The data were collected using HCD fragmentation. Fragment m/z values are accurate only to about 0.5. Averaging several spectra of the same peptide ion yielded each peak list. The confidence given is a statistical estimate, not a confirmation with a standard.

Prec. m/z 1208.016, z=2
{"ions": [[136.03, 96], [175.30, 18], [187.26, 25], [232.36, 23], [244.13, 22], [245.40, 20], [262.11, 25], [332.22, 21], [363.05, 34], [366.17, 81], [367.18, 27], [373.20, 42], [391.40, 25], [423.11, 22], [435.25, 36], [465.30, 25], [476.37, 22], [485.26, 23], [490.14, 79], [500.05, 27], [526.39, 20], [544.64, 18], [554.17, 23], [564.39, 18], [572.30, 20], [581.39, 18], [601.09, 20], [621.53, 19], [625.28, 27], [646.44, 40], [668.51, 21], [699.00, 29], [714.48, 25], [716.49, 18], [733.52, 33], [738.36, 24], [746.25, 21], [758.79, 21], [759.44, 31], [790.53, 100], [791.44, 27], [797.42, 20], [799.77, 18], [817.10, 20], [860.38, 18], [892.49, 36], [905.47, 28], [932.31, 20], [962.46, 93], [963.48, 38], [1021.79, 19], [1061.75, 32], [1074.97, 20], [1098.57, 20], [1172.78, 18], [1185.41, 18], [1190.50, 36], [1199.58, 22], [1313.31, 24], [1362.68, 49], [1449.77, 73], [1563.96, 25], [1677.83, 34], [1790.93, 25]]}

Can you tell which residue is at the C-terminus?
Lysine, K.

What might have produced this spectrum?
SDYVC(cam)LNNSGDEVGDGSGVVEDK (99%)

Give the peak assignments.
790.53 = y8 | 136.03 = Y immonium | 962.46 = y10 | 366.17 = b3 | 490.14 = y4 | 1449.77 = y15 | 1362.68 = y14 | 373.20 = y3-H2O | 646.44 = y6 | 963.48 = y10 13C | 1190.50 = y12 | 1677.83 = y17 | 733.52 = y7 | 1061.75 = y11 | 905.47 = y9 | 791.44 = y8 13C | 625.28 = b5 | 367.18 = b3 13C | 262.11 = y2 | 465.30 = b4 | 391.40 = y3 | 1790.93 = y18 | 738.36 = b6 | 244.13 = y2-H2O | 572.30 = y5-NH3 | 716.49 = y7-NH3 or y15-H2O++

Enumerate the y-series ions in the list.
y2, y3, y4, y6, y7, y8, y9, y10, y11, y12, y14, y15, y17 and y18.

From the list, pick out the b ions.
b3, b4, b5 and b6.